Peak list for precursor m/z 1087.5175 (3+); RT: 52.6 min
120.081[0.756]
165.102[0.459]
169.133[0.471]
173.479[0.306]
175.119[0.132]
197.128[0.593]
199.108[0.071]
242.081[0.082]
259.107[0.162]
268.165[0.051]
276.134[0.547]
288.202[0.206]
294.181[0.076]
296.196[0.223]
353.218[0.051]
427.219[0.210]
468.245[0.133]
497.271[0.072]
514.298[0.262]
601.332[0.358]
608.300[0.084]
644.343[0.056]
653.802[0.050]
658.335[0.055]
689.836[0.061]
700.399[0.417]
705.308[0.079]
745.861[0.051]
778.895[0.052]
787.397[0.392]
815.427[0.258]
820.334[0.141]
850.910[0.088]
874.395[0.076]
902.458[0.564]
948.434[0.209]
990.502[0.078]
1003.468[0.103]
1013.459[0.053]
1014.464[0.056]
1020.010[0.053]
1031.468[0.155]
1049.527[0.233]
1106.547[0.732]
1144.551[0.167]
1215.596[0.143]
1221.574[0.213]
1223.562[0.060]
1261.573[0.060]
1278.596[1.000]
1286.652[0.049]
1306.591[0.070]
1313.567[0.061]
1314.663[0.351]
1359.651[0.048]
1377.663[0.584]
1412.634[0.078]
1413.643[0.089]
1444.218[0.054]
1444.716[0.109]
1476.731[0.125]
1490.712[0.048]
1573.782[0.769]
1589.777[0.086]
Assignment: FQPT[Phospho]LDYDDKTIAVPVVGDGFSDVSPEIR - about even; alternatively FQPTLDYDDKT[Phospho]IAVPVVGDGFSDVSPEIR - about even
Positional isomers that this scan does not fully resolve.
From protein: Serine/threonine-protein kinase PrkC (pknB, T0DQ25) | Position in protein: 280-308 | Organism: Alicyclobacillus acidoterrestris
What each peak is for the first candidate: y12 at 1278.596, y15 at 1573.782, imm F at 120.081, y10 at 1106.547, internal VP at 197.128, y13 at 1377.663, y8 at 902.458, b2 at 276.134, internal VP-CO at 169.133, y6 at 700.399, y15++ at 787.397, y5 at 601.332, y4 at 514.298, y7 at 815.427, y9 at 1049.527, internal VPV at 296.196, y11 at 1221.574, internal SPEI at 427.219, y2 at 288.202, b2-NH3 at 259.107, internal PVVGD at 468.245, y1 at 175.119, y14 at 1476.731, y27-H3PO4++ M+1 at 1444.716, b26-H2O++ at 1413.643, b14-H3PO4 at 1589.777, y4-NH3 at 497.271, b11-H3PO4 at 1306.591, y12-NH3 at 1261.573, b22++ at 1223.562, y27-H3PO4++ at 1444.218, b13-H3PO4++ at 745.861, internal AVP at 268.165, internal PVVG at 353.218, b11-H3PO4++ at 653.802, b13-H3PO4 at 1490.712, y13-H2O at 1359.651

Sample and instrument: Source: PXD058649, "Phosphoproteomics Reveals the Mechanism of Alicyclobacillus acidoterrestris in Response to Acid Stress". Sample organism: Alicyclobacillus acidoterrestris. Sample conditions: material: cells; medium: AAM medium. The digest was prepared with trypsin. Peptides were fragmented with HCD and the spectra were recorded on Q Exactive HF.